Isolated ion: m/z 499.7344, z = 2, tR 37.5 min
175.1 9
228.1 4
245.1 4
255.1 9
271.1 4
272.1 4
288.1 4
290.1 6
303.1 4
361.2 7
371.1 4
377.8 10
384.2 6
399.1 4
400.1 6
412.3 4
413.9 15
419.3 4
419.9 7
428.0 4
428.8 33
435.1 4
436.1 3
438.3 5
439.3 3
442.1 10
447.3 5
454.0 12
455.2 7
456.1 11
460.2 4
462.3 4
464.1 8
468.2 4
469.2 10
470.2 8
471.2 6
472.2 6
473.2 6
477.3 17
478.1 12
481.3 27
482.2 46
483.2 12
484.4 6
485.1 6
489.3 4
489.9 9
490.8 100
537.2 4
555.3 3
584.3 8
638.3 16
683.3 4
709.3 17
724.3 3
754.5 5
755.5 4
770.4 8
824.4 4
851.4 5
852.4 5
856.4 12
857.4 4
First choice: AAFATC[Carbamidomethyl]ETK - confident, 99%
Modified residues: carbamidomethylation on C6; Mass error: +0.4 ppm; Bond coverage: 4 of 8; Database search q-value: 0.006; From protein: Social gliding motility protein Tgl (tgl, Q1D7T6); Taxon: Myxococcus xanthus; Observed mass: 997.454 Da; Order not shown by the fragments: C6-K9
Peak annotations: b(3) (290.1) | b(4) (361.2) | y(7)++ (428.8) | b(5) (462.3) | p-H2O++ (490.8) | y(4) (537.2) | y(5) (638.3) | y(6) (709.3) | y(7) (856.4) | y(7) isotope (857.4)

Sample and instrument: The sample was prepared from Myxococcus xanthus DK 1622. Recorded for this sample: strain: DK1622; material: colony cells from interaction zone; medium: CTT agar (1.5%); pairing: wild type with wild type (non-boundary); genotype: wild type. Peptides were produced with trypsin as the protease. Fragmentation was carried out by CID, with LTQ Orbitrap Velos as the instrument. Low-resolution MS/MS; allow 0.5 m/z on fragment masses.